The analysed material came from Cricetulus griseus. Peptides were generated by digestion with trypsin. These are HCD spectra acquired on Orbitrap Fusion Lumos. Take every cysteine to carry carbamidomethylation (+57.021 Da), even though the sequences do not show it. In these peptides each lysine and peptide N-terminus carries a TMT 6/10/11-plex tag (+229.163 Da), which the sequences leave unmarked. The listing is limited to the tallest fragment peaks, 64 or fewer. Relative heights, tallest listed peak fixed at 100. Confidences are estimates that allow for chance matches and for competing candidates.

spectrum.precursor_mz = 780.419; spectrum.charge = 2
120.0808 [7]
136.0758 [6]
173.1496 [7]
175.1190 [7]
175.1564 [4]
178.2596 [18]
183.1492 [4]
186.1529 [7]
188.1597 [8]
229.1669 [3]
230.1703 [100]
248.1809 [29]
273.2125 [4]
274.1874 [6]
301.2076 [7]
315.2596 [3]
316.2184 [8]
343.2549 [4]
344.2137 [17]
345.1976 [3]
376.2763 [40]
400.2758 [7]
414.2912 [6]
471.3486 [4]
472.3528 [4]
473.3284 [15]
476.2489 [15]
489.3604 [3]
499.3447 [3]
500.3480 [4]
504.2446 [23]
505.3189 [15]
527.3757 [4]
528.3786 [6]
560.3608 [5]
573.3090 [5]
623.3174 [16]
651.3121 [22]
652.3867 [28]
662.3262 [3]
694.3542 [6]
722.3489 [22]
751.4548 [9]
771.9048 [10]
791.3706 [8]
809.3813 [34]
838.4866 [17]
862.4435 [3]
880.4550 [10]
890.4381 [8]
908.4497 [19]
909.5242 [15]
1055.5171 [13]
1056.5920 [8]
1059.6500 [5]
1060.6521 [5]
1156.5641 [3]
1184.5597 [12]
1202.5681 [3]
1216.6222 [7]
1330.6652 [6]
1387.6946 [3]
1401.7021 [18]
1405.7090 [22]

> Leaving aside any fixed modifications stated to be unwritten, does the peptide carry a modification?
No, none to report.

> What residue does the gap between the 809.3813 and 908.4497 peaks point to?
The step is 99.0684; valine (V) has residue mass 99.0684 and matches it.

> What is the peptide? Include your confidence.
{"NCFASVFEK": "99%"}

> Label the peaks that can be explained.
y1 at 376.2763; y2 at 505.3189; y3 at 652.3867; y4 at 751.4548; y5 at 838.4866; y6 at 909.5242; y7 at 1056.5920; y8 at 1216.6222; b1 at 344.2137; b2 at 504.2446; b3 at 651.3121; b4 at 722.3489; b5 at 809.3813; b6 at 908.4497; b7 at 1055.5171; b8 at 1184.5597; b5-H2O at 791.3706; b6-H2O at 890.4381; a1 at 316.2184; a2 at 476.2489; a3 at 623.3174; a4 at 694.3542; a6 at 880.4550; a8 at 1156.5641; precursor-NH3++ at 771.9048; immonium F at 120.0808; tag ion at 230.1703

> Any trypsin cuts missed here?
No missed sites.

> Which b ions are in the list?
b1, b2, b3, b4, b5, b6, b7 and b8.

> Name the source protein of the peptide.
Arp2/3 complex 34 kDa subunit (Arpc2, A0A8C2MSM0), residues 119 to 127.

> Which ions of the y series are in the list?
y1, y2, y3, y4, y5, y6, y7 and y8.